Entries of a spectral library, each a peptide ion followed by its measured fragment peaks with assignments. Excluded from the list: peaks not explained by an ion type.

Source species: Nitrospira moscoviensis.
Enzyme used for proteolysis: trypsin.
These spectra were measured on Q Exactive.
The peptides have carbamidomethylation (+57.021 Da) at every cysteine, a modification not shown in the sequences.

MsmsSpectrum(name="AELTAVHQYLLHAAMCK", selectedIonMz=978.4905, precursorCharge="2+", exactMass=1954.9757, mz=[173.090, 201.086, 209.101, 307.142, 468.244, 486.253, 509.220, 580.258, 585.317, 686.331, 717.315, 724.382, 830.407, 850.439, 943.499, 1013.485, 1234.608, 1239.683, 1371.664], h=[419, 880, 342, 1000, 496, 585, 623, 540, 338, 343, 925, 351, 407, 569, 388, 342, 367, 382, 896], ion=["a2", "b2", "int HA", "y2", "b5-H2O", "b5", "y4", "y5", "b6", "y11 2+", "y6", "b13 2+", "y7", "b8", "y8", "b9", "y10", "b11", "y11"])
Estimated confidence: near certain, 99%